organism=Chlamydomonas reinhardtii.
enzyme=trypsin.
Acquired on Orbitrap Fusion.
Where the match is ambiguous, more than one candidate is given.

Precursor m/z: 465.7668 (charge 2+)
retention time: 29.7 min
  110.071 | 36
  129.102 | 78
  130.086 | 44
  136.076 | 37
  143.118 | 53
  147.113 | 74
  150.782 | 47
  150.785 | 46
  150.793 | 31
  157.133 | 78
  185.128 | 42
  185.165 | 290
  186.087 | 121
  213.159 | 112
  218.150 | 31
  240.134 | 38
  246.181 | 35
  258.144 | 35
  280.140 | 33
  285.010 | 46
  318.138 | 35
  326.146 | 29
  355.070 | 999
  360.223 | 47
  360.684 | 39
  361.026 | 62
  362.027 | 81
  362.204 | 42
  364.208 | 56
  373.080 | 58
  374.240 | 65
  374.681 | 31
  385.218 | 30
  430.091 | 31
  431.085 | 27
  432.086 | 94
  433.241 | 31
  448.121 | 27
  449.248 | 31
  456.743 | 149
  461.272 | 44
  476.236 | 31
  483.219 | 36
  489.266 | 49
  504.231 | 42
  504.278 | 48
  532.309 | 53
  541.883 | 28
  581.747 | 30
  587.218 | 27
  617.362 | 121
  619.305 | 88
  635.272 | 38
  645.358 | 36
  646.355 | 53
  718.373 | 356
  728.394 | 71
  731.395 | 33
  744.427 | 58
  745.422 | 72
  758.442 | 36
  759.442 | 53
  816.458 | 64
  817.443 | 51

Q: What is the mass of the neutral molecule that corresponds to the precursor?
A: (m/z − 1.00728) × 2 = 929.519 Da.

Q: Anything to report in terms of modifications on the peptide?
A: Negative.

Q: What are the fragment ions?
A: y1-H2O (129.10); y1-NH3 (130.09); y1 (147.11); a2 (185.17); b2 (213.16); y2-NH3 (258.14); y3 (362.20); y4 (433.24); y5 (504.28); y6 (619.31); y7 (718.37); y8 (817.44)

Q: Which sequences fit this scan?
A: IVVDAASQK (confidence 99%)

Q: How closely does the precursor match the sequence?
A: The calculated m/z equals 465.7664; accordingly, the error equals +0.9 ppm.

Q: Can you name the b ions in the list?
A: b2.